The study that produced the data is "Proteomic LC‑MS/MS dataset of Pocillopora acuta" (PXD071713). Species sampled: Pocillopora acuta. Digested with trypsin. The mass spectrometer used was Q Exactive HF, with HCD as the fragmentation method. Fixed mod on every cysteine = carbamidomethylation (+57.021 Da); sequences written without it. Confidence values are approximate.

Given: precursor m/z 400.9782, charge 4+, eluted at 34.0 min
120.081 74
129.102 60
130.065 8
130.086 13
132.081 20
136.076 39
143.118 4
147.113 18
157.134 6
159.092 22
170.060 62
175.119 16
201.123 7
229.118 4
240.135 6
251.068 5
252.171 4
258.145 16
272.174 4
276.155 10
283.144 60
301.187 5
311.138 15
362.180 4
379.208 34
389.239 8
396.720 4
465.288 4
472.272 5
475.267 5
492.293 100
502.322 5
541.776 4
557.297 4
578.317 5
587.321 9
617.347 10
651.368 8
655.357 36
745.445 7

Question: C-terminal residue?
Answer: Lysine, K.

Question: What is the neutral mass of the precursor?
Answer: Result 1599.884 Da; calc: (m/z − 1.00728) × 4.

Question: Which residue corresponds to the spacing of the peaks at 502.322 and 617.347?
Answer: Here the gap is 115.025, a match for aspartate (D) with its residue mass of 115.027.

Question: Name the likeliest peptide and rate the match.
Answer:
  WLKEDALKDLIEK | secure, 99%

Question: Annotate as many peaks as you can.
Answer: 147.113 [y1], 276.155 [y2], 389.239 [y3], 502.322 [y4], 617.347 [y5], 745.445 [y6], 465.288 [y8^2], 587.321 [y10^2], 651.368 [y11^2], 472.272 [y12^3], 129.102 [y1-H2O], 130.086 [y1-NH3], 258.145 [y2-H2O], 578.317 [y10-H2O^2], 541.776 [b9-NH3^2], 272.174 [a2], 396.720 [p-NH3^4], 159.092 [immonium W]

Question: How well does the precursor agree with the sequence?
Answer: We calculate m/z 400.9791, so the error is -2.2 ppm.